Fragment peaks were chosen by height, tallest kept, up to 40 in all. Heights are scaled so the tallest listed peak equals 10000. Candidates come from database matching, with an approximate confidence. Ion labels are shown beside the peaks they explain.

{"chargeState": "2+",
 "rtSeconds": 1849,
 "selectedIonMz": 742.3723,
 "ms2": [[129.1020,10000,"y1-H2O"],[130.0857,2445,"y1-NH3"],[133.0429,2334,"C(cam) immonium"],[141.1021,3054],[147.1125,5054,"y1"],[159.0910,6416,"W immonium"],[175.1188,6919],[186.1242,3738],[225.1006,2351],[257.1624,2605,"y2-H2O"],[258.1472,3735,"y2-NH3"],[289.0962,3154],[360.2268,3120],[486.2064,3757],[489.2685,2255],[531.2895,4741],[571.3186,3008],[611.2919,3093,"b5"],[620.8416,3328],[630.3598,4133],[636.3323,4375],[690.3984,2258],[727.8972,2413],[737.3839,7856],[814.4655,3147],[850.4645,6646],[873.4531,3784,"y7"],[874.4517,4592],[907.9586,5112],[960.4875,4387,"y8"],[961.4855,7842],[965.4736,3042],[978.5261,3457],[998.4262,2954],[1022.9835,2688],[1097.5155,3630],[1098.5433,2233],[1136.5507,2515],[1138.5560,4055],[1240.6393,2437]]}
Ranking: {"VTWHSPC[Carbamidomethyl]EVLQK": "fairly confident"}
Mods: carbamidomethylation on C7
Molecular formula: C66H102N18O19S
Monoisotopic mass: 1482.7289 Da
Error: +0.7 ppm
Species: Mus musculus
Measured neutral mass: 1482.730 Da
Order taken from the database: V1-H4, P6-Q11

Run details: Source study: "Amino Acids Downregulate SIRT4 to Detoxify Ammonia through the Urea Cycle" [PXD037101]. The sample originates from Mus musculus. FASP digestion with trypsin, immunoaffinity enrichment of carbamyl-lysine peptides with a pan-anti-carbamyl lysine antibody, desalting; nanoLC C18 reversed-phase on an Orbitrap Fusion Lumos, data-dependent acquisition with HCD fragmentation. The sample: material: liver; extract: carbamyl-lysine peptide immunoenrichment. The protein sample was treated with trypsin for digestion. The instrument was Orbitrap Fusion Lumos, and the fragmentation method was HCD.